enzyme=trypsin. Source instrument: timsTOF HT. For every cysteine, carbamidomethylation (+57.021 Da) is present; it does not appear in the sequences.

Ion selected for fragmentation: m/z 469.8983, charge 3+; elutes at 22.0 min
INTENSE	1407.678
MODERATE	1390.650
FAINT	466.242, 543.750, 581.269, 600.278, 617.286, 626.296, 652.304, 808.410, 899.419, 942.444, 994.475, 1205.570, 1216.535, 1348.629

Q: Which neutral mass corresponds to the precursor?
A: 1406.673 Da, i.e. (m/z − 1.00728) × 3.

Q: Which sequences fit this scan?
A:
- RQEADRADSGFR - very high, 99%

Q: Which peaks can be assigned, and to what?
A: 466.242 is y4; 543.750 is b10²⁺; 581.269 is y5; 600.278 is b5; 617.286 is b11²⁺; 626.296 is y11²⁺; 652.304 is y6; 808.410 is y7; 942.444 is b8; 994.475 is y9; 1216.535 is b11-NH3; 1407.678 is prec

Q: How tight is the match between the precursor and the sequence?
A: A theoretical m/z of 469.8956 puts the error at +5.7 ppm.